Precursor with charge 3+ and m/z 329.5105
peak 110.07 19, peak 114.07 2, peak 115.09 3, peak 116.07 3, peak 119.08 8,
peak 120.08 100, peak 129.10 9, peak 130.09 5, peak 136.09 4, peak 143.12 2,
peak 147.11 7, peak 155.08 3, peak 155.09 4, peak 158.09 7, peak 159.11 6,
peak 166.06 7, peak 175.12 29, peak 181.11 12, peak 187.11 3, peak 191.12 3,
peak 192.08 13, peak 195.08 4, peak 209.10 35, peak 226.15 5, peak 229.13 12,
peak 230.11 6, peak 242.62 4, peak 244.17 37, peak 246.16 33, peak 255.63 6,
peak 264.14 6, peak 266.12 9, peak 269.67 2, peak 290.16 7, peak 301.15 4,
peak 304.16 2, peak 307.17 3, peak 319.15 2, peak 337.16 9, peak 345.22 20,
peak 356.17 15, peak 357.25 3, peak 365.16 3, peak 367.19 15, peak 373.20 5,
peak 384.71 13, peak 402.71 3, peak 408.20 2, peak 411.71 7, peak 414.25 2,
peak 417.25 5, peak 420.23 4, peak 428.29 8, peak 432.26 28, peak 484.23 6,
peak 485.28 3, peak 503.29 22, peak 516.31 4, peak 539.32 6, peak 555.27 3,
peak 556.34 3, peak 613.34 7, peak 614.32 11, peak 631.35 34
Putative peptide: FAHQASVAR 0.99
Modified residues: none; Formula: C43H67N15O12; Calculated monoisotopic mass: 985.5094 Da; Backbone bonds with an ion: 8 of 8; Source protein: Tripeptidyl-peptidase 1 (TPP1, O14773); Residues: 251-259; Protein's organism: Homo sapiens; Order taken from the database: none
Ion assignments: Imm-H at 110.07; Imm-F at 120.08; y1-NH3 at 158.09; SV-CO internal at 159.11; y1 at 175.12; AH-CO internal at 181.11; SV internal at 187.11; a2 at 191.12; AH internal at 209.10; y2-NH3 at 229.13; b4²⁺ at 242.62; y2 at 246.16; HQ internal at 266.12; y6-H2O²⁺ at 307.17; AHQ internal at 337.16; y3 at 345.22; b3 at 356.17; y7²⁺ at 384.71; AHQA internal at 408.20; y8-NH3²⁺ at 411.71; y4-H2O at 414.25; y8²⁺ at 420.23; y4 at 432.26; b4 at 484.23; y5-H2O at 485.28; y5 at 503.29; b5 at 555.27; y6-H2O at 613.34; y6-NH3 at 614.32; y6 at 631.35

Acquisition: Derived from Homo sapiens. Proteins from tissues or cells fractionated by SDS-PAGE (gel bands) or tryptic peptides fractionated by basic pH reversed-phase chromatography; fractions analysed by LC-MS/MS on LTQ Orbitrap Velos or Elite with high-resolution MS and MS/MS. Peptide fragmentation: HCD.